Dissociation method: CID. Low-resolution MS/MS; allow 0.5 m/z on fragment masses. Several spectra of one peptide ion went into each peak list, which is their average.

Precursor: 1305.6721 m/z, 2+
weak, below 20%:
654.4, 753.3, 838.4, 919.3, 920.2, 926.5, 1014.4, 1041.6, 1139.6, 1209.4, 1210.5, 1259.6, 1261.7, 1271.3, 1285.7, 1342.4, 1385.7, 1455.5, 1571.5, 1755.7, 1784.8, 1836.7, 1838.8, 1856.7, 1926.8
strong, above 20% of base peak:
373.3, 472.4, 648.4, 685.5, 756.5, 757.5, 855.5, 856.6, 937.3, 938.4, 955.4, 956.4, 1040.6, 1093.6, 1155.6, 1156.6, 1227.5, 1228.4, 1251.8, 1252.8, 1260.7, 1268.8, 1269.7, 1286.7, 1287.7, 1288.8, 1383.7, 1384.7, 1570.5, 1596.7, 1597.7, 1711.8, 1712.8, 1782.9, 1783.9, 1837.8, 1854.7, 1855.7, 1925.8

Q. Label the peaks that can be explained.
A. y(3) (373.3); y(4) (472.4); y(6) (685.5); y(7) (756.5); y(8) (855.5); y(9) (926.5); y(10) (1040.6); y(11) (1155.6); y(12) (1268.8); y(13) (1383.7); y(15) (1596.7); y(16) (1711.8); y(17) (1782.9); b(10) (1014.4); b(12) (1227.5); b(13) (1342.4); b(14) (1455.5); b(17) (1755.7); b(18) (1854.7); b(19) (1925.8); y(8)-NH3 (838.4); y(12)-NH3 (1251.8); b(12)-NH3 (1210.5); b(18)-H2O (1836.7); y(7) M+1 (757.5); y(10) M+1 (1041.6); y(11) M+1 (1156.6); b(12) M+1 (1228.4); y(12) M+1 (1269.7); y(13) M+1 (1384.7); y(15) M+1 (1597.7); y(16) M+1 (1712.8); y(17) M+1 (1783.9); b(18) M+1 (1855.7); b(19) M+1 (1926.8)

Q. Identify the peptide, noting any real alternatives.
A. VALDTNTLADNVDLDNAVANVVPTR (prob. 0.99)

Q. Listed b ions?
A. b10, b12, b13, b14, b17, b18 and b19.